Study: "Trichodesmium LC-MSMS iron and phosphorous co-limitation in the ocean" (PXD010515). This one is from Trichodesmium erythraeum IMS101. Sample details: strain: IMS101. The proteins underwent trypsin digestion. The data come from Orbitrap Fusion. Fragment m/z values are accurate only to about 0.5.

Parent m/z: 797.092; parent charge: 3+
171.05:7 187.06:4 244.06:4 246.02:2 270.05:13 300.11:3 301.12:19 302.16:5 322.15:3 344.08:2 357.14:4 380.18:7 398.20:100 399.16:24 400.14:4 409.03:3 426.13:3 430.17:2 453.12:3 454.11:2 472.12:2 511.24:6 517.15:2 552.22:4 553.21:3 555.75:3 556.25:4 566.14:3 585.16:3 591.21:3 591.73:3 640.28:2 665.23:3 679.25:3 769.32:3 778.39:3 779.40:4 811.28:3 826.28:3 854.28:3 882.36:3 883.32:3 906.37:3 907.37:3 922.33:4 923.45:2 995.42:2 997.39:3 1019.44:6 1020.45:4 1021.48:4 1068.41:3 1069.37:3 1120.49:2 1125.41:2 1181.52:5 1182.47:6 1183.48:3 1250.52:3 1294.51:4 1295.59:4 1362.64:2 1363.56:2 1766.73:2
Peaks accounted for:
- y3 +PGK, 301.12
- y4 +P, 398.20
- y5 +I, 511.24
- y8 +DVE, 854.28
- b2 +IG, 171.05
- b3 +E, 300.11
- b4 +G, 357.14
- b5 +C(cam), 517.15
- b10²⁺, 555.75
- b11 +A, 1181.52
- b11²⁺, 591.21
- b12 +L, 1294.51
- y2-NH3, 187.06
- y4-H2O, 380.18
- y4+i, 399.16
- b12+i, 1295.59
Sequence: IGEGC(cam)IVMLHALIQDVEIPPGK
How sure: firm, 99%
Mods: carbamidomethylation on C5
Matched intensity: 55%
Cleavages seen: 11 of 21
Taxon: Trichodesmium erythraeum
Stretches of unproven order: I1-G2, I6-H10, I13-Q14, D15-E17, P20-K22